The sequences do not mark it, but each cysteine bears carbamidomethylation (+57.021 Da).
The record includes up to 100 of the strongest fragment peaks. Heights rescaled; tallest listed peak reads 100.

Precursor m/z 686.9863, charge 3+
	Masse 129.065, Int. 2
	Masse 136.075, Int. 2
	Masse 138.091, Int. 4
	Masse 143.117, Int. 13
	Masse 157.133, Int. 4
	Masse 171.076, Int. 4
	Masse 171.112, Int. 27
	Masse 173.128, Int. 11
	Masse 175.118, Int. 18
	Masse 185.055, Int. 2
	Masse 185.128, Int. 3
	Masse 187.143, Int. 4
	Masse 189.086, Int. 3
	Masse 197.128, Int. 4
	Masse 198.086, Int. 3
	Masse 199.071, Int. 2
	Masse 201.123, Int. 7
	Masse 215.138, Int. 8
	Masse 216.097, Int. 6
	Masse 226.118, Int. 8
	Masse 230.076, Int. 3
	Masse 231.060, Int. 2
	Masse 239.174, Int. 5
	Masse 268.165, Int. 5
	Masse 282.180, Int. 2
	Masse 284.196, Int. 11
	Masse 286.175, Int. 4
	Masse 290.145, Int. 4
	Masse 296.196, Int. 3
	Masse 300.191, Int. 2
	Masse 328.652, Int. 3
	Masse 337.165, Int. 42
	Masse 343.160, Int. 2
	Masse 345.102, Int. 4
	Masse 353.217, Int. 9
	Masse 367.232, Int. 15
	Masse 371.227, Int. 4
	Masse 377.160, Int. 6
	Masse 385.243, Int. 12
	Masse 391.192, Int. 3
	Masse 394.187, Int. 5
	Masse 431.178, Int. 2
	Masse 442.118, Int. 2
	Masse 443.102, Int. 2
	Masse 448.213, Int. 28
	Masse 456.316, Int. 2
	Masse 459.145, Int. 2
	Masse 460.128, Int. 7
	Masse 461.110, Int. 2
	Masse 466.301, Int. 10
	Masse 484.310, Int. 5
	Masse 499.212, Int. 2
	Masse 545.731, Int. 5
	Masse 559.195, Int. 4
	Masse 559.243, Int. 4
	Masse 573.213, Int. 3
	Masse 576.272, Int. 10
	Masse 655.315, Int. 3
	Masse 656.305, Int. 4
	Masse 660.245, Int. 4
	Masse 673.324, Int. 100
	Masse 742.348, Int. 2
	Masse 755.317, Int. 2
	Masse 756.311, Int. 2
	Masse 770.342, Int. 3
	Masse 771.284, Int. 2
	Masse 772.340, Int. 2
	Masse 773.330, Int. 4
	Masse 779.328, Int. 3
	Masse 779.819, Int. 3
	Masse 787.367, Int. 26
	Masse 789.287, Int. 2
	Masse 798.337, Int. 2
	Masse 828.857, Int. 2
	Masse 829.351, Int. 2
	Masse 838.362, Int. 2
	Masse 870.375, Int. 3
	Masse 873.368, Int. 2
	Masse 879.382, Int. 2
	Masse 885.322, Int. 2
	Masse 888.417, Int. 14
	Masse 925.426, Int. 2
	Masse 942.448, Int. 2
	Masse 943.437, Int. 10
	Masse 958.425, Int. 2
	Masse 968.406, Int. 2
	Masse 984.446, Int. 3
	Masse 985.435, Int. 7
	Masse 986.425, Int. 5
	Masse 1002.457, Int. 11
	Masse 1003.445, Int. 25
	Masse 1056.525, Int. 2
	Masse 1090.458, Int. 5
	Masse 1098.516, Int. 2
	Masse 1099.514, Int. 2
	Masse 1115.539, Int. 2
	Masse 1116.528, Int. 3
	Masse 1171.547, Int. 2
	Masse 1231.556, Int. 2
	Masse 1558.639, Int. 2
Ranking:
  VAITVNDN[+0.9840]DLN[+0.9840]TNPQGTDR (weak)
  VAITVN[+0.9840]DNDLN[+0.9840]TNPQGTDR (weak)
Localization is not certain.
Precursor neutral mass: 2057.937 Da
Fragment matches (top candidate): {"y6": 673.324, "y6^2": 337.165, "y4": 448.213, "b2": 171.112, "y7": 787.367, "y9": 1003.445, "y1": 175.118, "b4-H2O": 367.232, "y8": 888.417, "a2": 143.117, "b4": 385.243, "b3": 284.196, "int(TV-CO)": 173.128, "y5": 576.272, "b5-H2O": 466.301, "b9": 943.437, "int(IT)": 215.138, "int(PQ)": 226.118, "int(NDN[+0.9840]D)": 460.128, "int(TV)": 201.123, "y9-H2O": 985.435, "y4-NH3^2": 216.097, "b5": 484.310, "y7^2": 394.187, "int(AIT-H2O)": 268.165, "y6-NH3": 656.305, "int(AIT)": 286.175, "int(IT-CO)": 187.143, "int(AI-CO)": 157.133, "y2": 290.145, "int(NDN[+0.9840])": 345.102, "int(IT-H2O)": 197.128, "y5-NH3": 559.243, "y10": 1116.528, "int(AI)": 185.128, "int(ND)": 230.076, "y14-H2O^2": 779.328, "y7-NH3": 770.342, "y3": 391.192, "y6-NH3^2": 328.652, "y6-H2O": 655.315, "y14-NH3^2": 779.819, "int(PQGTD)": 499.212, "y15-NH3^2": 829.351, "a5": 456.316, "b9-H2O": 925.426, "y10-H2O 13C": 1099.514, "y11": 1231.556, "y10-H2O": 1098.516, "int(DN[+0.9840])": 231.060, "y15-H2O^2": 828.857, "y16-H2O^2": 879.382, "b10": 1056.525, "b11": 1171.547}

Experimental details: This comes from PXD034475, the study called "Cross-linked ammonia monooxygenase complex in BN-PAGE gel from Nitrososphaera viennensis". Sample species: Nitrososphaera viennensis EN76. Membranes from ultracentrifugation, DDM extraction, BN-PAGE; AMO band cut and cross-linked in-gel with DSSO, trypsin digestion; nano-LC (UltiMate 3000 RSLC) on Q Exactive HF-X, with or without FAIMS at CV -40/-55/-70 V. Experimental condition: strain: EN76; material: membrane protein complex (ammonia monooxygenase band); treatment: DSSO cross-linking; medium: freshwater medium with ammonium chloride and pyruvate, continuous culture; extract: DDM membrane extract, BN-PAGE band 7. Protein digestion was performed with trypsin. Method used for fragmentation: HCD.